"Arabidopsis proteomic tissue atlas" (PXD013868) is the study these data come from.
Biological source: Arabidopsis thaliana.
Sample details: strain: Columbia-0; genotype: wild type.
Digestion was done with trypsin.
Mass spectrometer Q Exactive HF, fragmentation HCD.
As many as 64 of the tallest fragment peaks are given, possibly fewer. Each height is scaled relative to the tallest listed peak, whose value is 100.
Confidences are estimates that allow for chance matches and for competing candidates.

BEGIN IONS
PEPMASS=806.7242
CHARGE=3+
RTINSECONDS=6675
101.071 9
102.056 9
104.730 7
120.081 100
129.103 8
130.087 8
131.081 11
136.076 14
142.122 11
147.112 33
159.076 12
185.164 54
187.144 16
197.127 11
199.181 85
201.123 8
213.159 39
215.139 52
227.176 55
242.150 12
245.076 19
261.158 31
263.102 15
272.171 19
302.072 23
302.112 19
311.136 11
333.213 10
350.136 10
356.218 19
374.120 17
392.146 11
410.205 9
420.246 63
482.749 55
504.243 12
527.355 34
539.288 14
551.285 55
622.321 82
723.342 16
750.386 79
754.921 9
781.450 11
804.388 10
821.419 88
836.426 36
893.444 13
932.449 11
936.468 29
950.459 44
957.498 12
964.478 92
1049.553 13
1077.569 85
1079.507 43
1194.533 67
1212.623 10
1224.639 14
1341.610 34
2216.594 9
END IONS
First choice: ASGEGAHILQIFDEEAQAMSSVK, 0.99
Modifications: none
Formula: C103H164N28O37S
Share of listed intensity explained: 74%
Bond coverage: 15 of 22
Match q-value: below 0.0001
Stretches of unproven order: A1-S2, G3-I8, S21-V22
Ion assignments:
101.071 Q immonium
102.056 E immonium
120.081 F immonium
129.103 y1-H2O
130.087 y1-NH3
131.081 a2
147.112 y1
159.076 b2
199.181 int. IL-CO
227.176 int. IL
242.150 int. LQ
245.076 int. DE
261.158 int. IF
263.102 int. FD
333.213 y3
374.120 int. DEE
392.146 int. FDE
420.246 y4
482.749 b10²⁺
504.243 int. QIFD
539.288 b11²⁺
551.285 y5
622.321 y6
723.342 b8
750.386 y7
804.388 y8-NH3
821.419 y8
836.426 b9
932.449 y9-H2O
950.459 y9
964.478 b10
1077.569 b11
1079.507 y10
1194.533 y11
1224.639 b12
1341.610 y12